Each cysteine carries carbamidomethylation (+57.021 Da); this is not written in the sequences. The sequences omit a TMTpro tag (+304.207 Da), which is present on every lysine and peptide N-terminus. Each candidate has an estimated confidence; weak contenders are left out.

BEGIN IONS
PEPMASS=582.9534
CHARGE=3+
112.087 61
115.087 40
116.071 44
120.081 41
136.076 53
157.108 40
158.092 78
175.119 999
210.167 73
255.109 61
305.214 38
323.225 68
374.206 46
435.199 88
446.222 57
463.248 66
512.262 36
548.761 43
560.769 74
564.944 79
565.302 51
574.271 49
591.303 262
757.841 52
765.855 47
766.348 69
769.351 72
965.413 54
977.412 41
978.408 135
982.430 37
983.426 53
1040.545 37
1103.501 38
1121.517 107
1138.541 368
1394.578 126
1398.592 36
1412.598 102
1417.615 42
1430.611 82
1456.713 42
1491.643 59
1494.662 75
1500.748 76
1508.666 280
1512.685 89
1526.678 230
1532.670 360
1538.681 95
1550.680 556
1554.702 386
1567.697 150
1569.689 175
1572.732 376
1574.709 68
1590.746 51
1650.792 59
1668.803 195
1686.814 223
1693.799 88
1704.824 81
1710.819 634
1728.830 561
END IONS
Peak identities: y_1 +R = 175.119; b_4 = 591.303; b_5 2+ +R = 374.206; b_7 2+ +FE = 512.262; b_8 +D = 1138.541; b_11 +RYD = 1572.732; y_1-H2O = 157.108; y_1-NH3 = 158.092; y_3-H2O = 435.199; y_7-H2O = 982.430; y_7-NH3 = 983.426; b_8-NH3 = 1121.517; b_8-H2O 2+ = 560.769; immonium R-NH3 = 112.087; immonium F = 120.081; immonium Y = 136.076; cleaved tag = 305.214
Hits:
1) GGGDRFEDRYDR (0.90)
Modified residues: only the fixed ones; Elemental formula: C67[13C]7H112N22[15N]2O25; Precursor mass error: -1.3 ppm; Matched intensity: 31%; Cleavages seen: 5 of 11; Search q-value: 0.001; Protein: Eukaryotic translation initiation factor 4B (EIF4B, A0A9F2R388); Taxon: Python bivittatus

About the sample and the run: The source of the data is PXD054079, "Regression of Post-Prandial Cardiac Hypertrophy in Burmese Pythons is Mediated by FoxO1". Species: Python bivittatus. Proteins were subjected to digestion with trypsin. Instrument used: Q Exactive HF-X. Note that fragments of known charge are reported as if singly charged.